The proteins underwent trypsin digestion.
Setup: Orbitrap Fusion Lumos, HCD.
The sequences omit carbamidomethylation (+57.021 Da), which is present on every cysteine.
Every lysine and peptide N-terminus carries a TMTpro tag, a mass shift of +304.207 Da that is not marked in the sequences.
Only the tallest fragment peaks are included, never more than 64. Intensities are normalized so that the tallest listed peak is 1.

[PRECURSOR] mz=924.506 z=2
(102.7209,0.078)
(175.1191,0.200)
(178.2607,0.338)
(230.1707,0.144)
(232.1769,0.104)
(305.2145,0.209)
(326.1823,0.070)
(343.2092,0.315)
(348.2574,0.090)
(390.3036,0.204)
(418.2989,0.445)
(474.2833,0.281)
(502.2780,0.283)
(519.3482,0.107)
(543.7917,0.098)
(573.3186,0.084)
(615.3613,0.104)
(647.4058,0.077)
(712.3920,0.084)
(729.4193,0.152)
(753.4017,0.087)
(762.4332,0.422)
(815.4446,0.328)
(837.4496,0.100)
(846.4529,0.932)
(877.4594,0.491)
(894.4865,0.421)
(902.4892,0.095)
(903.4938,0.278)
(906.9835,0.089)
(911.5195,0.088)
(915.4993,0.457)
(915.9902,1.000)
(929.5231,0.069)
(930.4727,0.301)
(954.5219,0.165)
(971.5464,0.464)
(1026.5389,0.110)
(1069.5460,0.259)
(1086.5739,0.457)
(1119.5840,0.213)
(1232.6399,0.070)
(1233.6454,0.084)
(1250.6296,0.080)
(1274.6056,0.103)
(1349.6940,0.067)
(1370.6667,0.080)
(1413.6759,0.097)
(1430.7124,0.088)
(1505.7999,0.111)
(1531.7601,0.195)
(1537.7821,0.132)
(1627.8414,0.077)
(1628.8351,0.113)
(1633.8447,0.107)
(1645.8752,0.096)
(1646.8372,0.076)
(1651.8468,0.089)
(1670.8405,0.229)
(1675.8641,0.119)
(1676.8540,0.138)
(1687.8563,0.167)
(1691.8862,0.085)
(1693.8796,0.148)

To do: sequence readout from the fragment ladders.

Precursor neutral mass is 1846.997 Da (m/z 924.506, charge state 2+).

y ladder, starting at 19.018 for water plus a proton, read from the C-terminus:
y1 175.1191: +156.1013 = R
y3 343.2092: +168.0901 = tentatively A + P, order unknown
y(n) 729.4193: +386.2101 = a gap (residues unknown)
y(n) 971.5464: +242.1271 = tentatively E + L/I, order unknown
y(n) 1086.5739: +115.0275 = D
y(n) 1430.7124: +344.1385 = a gap (residues unknown)
End of the y ladder to MH+: 417.29 = L/I with the terminal +304.21

b series read N-terminus first; origin at a proton (1.007):
b1 418.2989: +417.2916 = L/I with the terminal +304.21
b2 519.3482: +101.0493 = T
b3 647.4058: +128.0576 = Q
b4 762.4332: +115.0274 = D
b5 877.4594: +115.0262 = D
b7 1119.5840: +242.1246 = tentatively E + L/I, order unknown
b8 1250.6296: +131.0456 = M
b9 1349.6940: +99.0644 = V
b10 1505.7999: +156.1059 = R
From the final b ion to the whole peptide (MH+ minus water): 324.19 = a gap (residues unknown)

Partial sequence: LTQDD{242.1246}MVR{168.0901}R. L is written for L/I.

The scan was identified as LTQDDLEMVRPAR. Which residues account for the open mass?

- LE: calculated 242.127, observed 242.1246
- PA: calculated 168.090, observed 168.0901
Whole peptide: calculated 1846.990 Da, measured 1846.997.

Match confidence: 99%
Assigned peaks:
915.9902 → p-NH3^2+
877.4594 → b5
971.5464 → y8
915.4993 → p-H2O^2+
1086.5739 → y9
418.2989 → b1
762.4332 → b4
343.2092 → y3
1069.5460 → y9-NH3
1119.5840 → b7
305.2145 → tag ion
390.3036 → a1
175.1191 → y1
954.5219 → y8-NH3
729.4193 → y6
1505.7999 → b10
519.3482 → b2
837.4496 → b12^2+
543.7917 → y9^2+
1413.6759 → y12-NH3
1430.7124 → y12
753.4017 → b10^2+
712.3920 → y6-NH3
1250.6296 → b8
647.4058 → b3
326.1823 → y3-NH3
1349.6940 → b9